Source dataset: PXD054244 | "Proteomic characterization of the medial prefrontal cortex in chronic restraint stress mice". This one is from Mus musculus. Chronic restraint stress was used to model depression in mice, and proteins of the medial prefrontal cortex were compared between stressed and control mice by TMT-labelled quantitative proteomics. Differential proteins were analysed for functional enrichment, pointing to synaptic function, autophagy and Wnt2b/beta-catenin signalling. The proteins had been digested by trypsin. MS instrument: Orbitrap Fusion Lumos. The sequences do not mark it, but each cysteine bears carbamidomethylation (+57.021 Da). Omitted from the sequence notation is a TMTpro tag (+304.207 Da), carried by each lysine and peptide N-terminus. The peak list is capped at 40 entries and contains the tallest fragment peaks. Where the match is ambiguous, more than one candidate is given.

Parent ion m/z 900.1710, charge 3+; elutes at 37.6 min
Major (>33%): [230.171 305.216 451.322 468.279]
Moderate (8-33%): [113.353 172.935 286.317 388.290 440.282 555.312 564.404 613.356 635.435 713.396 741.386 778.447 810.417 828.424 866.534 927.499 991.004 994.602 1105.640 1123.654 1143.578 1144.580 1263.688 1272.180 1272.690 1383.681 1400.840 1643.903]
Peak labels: y1 +K at 451.322; y2 +L at 564.404; y3 +A at 635.435; y6 +GSS at 866.534; y8 +GA at 994.602; b1 +Y at 468.279; b2 +S at 555.312; b3 +W at 741.386; b4 +S at 828.424; b5 +V at 927.499; b7 +TD at 1143.578; b4-H2O at 810.417; a1 at 440.282; a3 at 713.396; whole tag at 305.216; b7+i at 1144.580
Proposed peptide: YSWSVTDKEGAGSSALK [near certain]
PTMs: only the fixed ones | Formula: C102[13C]21H195N23[15N]6O37 | Monoisotopic mass: 2697.4795 Da | Bonds covered: 11 of 16 | Source protein: Spermatid perinuclear RNA-binding protein (Strbp, Q91WM1) | Location: 340-356 | Taxon: Mus musculus | Measured neutral mass: 2697.491 Da | Order taken from the database: T6-D7, K8-E9, G10-A11, G12-S14